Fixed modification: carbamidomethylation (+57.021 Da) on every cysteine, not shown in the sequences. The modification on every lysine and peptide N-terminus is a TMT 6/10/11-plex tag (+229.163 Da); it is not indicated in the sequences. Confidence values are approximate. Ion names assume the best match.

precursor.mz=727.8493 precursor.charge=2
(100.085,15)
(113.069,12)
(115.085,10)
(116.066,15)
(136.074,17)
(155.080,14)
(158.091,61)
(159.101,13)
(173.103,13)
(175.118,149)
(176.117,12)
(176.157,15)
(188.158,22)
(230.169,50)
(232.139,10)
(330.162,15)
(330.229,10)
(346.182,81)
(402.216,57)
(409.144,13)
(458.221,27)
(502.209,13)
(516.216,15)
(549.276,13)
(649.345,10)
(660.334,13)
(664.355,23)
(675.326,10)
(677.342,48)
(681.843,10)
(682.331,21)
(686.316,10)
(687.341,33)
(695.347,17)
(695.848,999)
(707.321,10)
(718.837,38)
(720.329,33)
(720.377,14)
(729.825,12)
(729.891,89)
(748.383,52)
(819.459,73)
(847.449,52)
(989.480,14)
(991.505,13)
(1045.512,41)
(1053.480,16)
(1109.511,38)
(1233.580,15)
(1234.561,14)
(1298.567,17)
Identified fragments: 158.091 -> y1-17, 175.118 -> y1, 230.169 -> tag ion, 346.182 -> y3, 402.216 -> b2, 549.276 -> b3, 649.345 -> a5, 677.342 -> b5, 695.848 -> prec-64^2, 707.321 -> y6, 718.837 -> prec-18^2, 748.383 -> b6, 819.459 -> a7, 847.449 -> b7, 989.480 -> y10-64, 1045.512 -> b9-64, 1053.480 -> y10, 1109.511 -> b9
Top candidate: GDFGAAVM[Oxidation]DGNR
Assignment confidence: 99%
Next best: none
Elemental formula: C57[13C]4H96N17[15N]O21S
Calculated monoisotopic mass: 1453.6823 Da
Precursor error: +1.2 ppm
Cleavages seen: 7 of 11
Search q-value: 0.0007
Protein: Uncharacterized protein (HaLaN_23662, A0A699ZSM4)
Location: 313-324
Observed mass: 1453.684 Da

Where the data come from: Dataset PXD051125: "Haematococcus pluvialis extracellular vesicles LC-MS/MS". Conditions of this sample: organism: Haematococcus pluvialis; material: extracellular vesicles from culture medium; treatment: high light (350 µmol/m2/s) and sodium acetate (45 mM) stress; extract: exosome protein extraction kit, tryptic peptides; method: TMT labelling, HPLC fractionation, LC-MS/MS. Enzyme: trypsin.